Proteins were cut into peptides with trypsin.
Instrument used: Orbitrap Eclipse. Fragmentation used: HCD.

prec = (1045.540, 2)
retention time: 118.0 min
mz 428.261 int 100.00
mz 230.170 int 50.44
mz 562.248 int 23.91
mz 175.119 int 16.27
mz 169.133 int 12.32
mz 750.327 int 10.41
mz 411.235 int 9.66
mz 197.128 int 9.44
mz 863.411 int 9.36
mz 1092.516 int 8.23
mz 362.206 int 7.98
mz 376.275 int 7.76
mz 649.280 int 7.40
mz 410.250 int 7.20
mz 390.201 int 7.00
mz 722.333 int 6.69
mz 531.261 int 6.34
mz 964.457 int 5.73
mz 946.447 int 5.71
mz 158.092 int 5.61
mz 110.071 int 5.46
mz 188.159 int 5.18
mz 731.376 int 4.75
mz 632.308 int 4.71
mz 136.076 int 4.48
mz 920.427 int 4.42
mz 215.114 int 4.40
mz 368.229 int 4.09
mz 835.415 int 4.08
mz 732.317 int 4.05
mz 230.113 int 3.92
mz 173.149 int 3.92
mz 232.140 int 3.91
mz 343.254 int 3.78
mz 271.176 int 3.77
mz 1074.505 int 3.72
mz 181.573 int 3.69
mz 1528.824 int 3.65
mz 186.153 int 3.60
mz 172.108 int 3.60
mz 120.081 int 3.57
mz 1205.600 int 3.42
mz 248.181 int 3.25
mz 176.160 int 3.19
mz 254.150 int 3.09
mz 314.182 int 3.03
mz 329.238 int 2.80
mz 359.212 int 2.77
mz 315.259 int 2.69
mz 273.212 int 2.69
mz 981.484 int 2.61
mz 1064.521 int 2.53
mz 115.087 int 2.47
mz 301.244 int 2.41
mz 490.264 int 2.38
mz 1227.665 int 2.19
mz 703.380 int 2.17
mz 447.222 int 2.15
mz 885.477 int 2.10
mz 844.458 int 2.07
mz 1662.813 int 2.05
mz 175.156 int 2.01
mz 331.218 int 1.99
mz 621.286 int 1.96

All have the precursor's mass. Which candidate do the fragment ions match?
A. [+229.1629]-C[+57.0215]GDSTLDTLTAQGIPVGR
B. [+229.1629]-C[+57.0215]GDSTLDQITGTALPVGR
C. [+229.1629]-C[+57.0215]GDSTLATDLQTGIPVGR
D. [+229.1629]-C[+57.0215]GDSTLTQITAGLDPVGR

Answer: D ([+229.1629]-C[+57.0215]GDSTLTQITAGLDPVGR).

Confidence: confident
Matched peaks: y1 = 175.12, y2 = 232.14, y4 = 428.26, y9 = 885.48, y12 = 1227.67, y15 = 1528.82, b1 = 390.20, b2 = 447.22, b3 = 562.25, b4 = 649.28, b5 = 750.33, b6 = 863.41, b7 = 964.46, b8 = 1092.52, b9 = 1205.60, b14 = 1662.81, y1-NH3 = 158.09, y2-NH3 = 215.11, y3-NH3 = 314.18, y4-H2O = 410.25, y4-NH3 = 411.24, b5-H2O = 732.32, b7-H2O = 946.45, b8-H2O = 1074.51, a1 = 362.21, a4 = 621.29, a5 = 722.33, a6 = 835.42, a8 = 1064.52, int(PV-CO) = 169.13, int(PV) = 197.13, int(TQ) = 230.11, int(PVG) = 254.15, tag ion = 230.17